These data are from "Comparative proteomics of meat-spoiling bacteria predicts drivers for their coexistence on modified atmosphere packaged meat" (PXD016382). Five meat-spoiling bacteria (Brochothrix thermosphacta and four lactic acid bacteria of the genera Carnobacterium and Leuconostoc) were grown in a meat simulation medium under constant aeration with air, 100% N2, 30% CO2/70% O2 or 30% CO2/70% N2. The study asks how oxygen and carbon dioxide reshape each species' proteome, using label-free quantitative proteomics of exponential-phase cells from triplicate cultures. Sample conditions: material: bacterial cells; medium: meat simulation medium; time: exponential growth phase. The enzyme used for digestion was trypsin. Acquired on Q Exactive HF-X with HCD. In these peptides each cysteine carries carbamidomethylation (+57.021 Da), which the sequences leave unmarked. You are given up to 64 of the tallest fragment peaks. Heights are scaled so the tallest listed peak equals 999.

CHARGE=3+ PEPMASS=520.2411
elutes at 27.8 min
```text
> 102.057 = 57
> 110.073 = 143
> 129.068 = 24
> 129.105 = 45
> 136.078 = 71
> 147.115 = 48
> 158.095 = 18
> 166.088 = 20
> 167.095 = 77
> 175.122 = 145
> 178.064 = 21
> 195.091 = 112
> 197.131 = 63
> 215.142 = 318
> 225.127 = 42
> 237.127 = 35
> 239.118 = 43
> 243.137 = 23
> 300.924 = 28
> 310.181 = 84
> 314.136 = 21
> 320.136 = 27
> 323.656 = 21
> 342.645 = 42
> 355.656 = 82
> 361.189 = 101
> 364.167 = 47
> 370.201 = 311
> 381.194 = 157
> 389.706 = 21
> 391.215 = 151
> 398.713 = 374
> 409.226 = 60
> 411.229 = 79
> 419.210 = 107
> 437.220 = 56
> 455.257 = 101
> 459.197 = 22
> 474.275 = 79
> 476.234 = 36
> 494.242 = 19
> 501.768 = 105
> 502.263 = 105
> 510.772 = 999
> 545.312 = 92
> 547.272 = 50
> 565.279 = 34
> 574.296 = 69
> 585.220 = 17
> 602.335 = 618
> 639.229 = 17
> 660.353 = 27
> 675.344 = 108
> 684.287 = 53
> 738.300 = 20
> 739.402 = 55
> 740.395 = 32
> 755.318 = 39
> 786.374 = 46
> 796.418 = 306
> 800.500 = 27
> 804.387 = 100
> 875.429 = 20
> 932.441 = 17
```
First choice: VM[+15.9949]HENGAETYTYK, firm
Mass error: +15.7 ppm; Protein match: Dihydrolipoyl dehydrogenase (lpdA, A0A1D2LH46); Protein positions: 129-141; Taxon: Brochothrix thermosphacta; Observed mass: 1557.701 Da
Marked peaks: 102.06 (imm(E)) | 110.07 (imm(H)) | 129.11 (y(1)-H2O) | 136.08 (imm(Y)) | 147.12 (y(1)) | 310.18 (y(2)) | 314.14 (b(5)^2) | 342.65 (b(6)^2) | 411.23 (y(3)) | 574.30 (y(4)) | 675.34 (y(5)) | 684.29 (b(6)) | 738.30 (b(7)-NH3) | 755.32 (b(7)) | 786.37 (y(6)-H2O) | 804.39 (y(6)) | 875.43 (y(7)) | 932.44 (y(8))
Probable second peptide in the scan: EIGHGALGER/2 at m/z 519.78, with 175.12 (y(1)) | 243.14 (b(2)) | 361.19 (y(3)) | 437.22 (b(4)) | 474.28 (y(4)) | 494.24 (b(5)) | 545.31 (y(5)) | 565.28 (b(6)) | 602.34 (y(6)) | 796.42 (y(8))